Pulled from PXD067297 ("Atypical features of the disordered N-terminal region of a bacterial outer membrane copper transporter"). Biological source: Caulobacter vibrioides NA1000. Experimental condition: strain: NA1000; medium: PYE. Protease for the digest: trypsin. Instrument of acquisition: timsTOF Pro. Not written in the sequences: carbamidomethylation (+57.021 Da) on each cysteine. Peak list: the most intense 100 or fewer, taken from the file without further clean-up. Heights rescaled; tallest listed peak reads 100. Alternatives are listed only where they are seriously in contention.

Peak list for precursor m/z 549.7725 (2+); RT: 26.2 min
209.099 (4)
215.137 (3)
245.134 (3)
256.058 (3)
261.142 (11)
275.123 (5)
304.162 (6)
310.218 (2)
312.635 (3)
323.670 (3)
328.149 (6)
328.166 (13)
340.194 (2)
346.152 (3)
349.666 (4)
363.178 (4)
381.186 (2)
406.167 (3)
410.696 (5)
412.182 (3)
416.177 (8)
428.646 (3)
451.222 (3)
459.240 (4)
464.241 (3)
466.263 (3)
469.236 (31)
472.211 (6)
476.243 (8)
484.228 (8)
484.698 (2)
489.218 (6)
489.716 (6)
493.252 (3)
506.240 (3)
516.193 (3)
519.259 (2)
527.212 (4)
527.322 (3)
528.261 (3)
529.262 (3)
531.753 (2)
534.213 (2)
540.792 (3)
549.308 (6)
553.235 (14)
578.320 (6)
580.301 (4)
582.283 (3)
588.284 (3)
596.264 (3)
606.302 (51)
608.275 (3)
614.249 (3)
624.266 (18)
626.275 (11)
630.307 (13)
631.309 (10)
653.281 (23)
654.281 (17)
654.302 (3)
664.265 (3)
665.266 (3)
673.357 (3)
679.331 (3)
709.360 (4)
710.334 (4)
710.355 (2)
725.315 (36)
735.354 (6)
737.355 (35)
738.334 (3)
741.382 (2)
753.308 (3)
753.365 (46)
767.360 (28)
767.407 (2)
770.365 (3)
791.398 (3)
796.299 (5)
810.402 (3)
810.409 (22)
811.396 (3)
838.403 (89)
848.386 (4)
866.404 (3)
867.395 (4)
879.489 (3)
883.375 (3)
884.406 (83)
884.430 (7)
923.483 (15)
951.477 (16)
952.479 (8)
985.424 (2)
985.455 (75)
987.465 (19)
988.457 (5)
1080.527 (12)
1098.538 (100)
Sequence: ITMFHHAIE
Chance of being right: 99%
Modifications: none
Calculated mass: 1097.5328 Da
Precursor error: -2.1 ppm
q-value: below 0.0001
Protein: Imidazolonepropionase related amidohydrolase (CCNA_02050, A0A0H3C824)
Peak annotations: y_2 at 261.14; y_4 at 469.24; y_5 at 606.30; y_6 at 753.37; y_7 at 884.41; y_8 at 985.46; b_2 at 215.14; b_4 at 493.25; b_5 at 630.31; b_6 at 767.36; b_7 at 838.40; b_8 at 951.48; b_8 2+ at 476.24; y_4-H2O at 451.22; y_5-H2O at 588.28; y_6-H2O at 735.35; y_7-H2O at 866.40; y_8-H2O 2+ at 484.23; b_3-H2O at 328.17; b_7-H2O 2+ at 410.70; a_7 at 810.40; a_8 at 923.48; parent at 1098.54; int(HH) at 275.12; int(MFHH) at 553.24; b_5 isotope at 631.31; b_8 isotope at 952.48